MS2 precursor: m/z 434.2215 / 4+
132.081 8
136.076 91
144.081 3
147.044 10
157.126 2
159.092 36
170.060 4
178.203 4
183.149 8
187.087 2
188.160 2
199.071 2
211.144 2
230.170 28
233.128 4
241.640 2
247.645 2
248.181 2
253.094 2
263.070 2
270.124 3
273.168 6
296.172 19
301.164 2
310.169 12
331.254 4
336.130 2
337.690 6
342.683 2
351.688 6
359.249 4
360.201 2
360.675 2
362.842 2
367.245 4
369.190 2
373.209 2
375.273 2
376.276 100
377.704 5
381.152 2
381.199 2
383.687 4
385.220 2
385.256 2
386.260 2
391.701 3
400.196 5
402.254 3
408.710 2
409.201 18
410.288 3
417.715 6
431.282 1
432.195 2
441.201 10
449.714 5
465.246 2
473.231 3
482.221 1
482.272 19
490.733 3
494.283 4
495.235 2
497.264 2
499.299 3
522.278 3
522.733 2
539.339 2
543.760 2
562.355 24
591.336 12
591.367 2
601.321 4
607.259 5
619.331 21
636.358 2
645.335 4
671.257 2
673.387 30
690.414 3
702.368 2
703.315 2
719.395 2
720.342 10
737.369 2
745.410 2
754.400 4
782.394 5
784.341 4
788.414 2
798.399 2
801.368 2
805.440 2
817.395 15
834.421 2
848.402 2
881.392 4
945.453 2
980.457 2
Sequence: YPIRDHM[+15.9949]DQWK[+229.1629]
ID confidence: confident
Formula: C75[13C]4H117N20[15N]O21S
Calculated monoisotopic mass: 1732.8558 Da
Precursor mass error: +0.6 ppm
Bonds covered: 7 of 10
Residues whose order the peaks leave open: Y1-P2, I3-D5
Interpreted peaks: 136.076 imm(Y) | 159.092 imm(W) | 183.149 internal PI-CO | 211.144 internal PI | 230.170 tag ion | 233.128 a2 | 253.094 internal DH | 263.070 internal M[+15.9949]D | 273.168 y2-NH3(2+) | 359.249 y1-NH3 | 367.245 internal PIR | 369.190 y9(4+) | 376.276 y1 | 385.220 internal IRD | 391.701 b6(2+) | 482.272 internal PIRD | 522.278 internal IRDH | 522.733 b8(2+) | 562.355 y2 | 619.331 internal PIRDH | 645.335 b5 | 673.387 y3-NH3 | 690.414 y3 | 754.400 a6 | 782.394 b6 | 788.414 y4-NH3 | 805.440 y4 | 980.457 b8-CH4SO

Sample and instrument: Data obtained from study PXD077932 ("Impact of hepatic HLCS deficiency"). Taxon: Mus musculus. The sample: run type: fraction series; material: liver; genotype: Hlcs floxed; time: 24 h fasted; tmt mix: eGFP-injected control and iCre-injected Hlcs liver knockout; fraction: 19. The proteins underwent trypsin digestion. Fragmentation by HCD; spectra measured on Orbitrap Fusion Lumos.